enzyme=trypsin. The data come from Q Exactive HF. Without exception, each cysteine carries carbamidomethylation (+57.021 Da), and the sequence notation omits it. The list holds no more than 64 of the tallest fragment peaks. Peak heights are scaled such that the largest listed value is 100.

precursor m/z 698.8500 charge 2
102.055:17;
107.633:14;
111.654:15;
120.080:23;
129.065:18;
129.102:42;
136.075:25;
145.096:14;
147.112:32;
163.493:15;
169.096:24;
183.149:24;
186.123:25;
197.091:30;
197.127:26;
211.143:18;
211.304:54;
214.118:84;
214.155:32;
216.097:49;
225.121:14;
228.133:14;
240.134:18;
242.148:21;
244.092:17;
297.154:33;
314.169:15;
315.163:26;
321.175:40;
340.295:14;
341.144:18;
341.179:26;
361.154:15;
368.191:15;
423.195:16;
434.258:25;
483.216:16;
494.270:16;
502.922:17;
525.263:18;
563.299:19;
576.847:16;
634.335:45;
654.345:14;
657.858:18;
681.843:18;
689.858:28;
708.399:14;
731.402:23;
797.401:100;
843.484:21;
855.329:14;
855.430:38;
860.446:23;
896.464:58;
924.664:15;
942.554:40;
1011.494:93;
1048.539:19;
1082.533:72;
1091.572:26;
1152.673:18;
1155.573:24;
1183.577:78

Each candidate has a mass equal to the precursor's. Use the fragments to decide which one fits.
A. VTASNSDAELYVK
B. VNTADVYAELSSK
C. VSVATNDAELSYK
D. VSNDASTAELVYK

Pick B, VNTADVYAELSSK. Count of matched b and y ions: 1 for A, 12 for B, 1 for C and 1 for D.

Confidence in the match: 0.99
Annotation: 102.055 immonium E, 129.102 y1-H2O, 136.075 immonium Y, 147.112 y1, 186.123 a2, 197.091 b2-NH3, 214.118 b2, 216.097 int(NT), 297.154 b3-H2O, 314.169 int(AEL), 315.163 b3, 321.175 y3, 368.191 b4-H2O, 434.258 y4, 483.216 b5-H2O, 563.299 y5, 634.335 y6, 797.401 y7, 896.464 y8, 1011.494 y9, 1082.533 y10, 1183.577 y11